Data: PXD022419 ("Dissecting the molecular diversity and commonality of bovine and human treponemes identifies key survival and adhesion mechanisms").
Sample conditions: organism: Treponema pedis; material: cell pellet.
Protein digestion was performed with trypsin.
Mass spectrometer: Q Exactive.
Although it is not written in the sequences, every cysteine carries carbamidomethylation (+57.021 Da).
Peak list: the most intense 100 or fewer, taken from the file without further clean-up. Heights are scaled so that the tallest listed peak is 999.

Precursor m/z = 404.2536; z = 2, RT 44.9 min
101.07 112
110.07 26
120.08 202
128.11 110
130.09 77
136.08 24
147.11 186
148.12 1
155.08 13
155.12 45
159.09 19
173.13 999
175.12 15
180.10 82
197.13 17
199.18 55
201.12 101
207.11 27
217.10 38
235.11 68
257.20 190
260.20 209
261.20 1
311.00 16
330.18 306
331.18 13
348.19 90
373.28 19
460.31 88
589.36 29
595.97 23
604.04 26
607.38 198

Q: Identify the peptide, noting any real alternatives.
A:
- TVFSLIK | 0.95

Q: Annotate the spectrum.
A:
ion	m/z
immonium F	120.08
y1-NH3	130.09
y1	147.11
y1 13C	148.12
a2	173.13
b2	201.12
internal-FS-CO	207.11
internal-FS-H2O	217.10
internal-FS	235.11
y2	260.20
y2 13C	261.20
b3-H2O	330.18
b3-H2O 13C	331.18
b3	348.19
y3	373.28
y4	460.31
y5	607.38

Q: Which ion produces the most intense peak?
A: The peak at m/z 173.13 is the ion a2, which here means the first 2 residues (TV), charge 1+, minus CO.

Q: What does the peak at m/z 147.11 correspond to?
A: Ion: y1. m/z: 147.11. Corresponds to the last residue (K), charge 1+.

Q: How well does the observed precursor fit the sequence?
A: From the calculated m/z, 404.2524, an error of +3.0 ppm follows.

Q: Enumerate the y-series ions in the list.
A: y1, y2, y3, y4 and y5.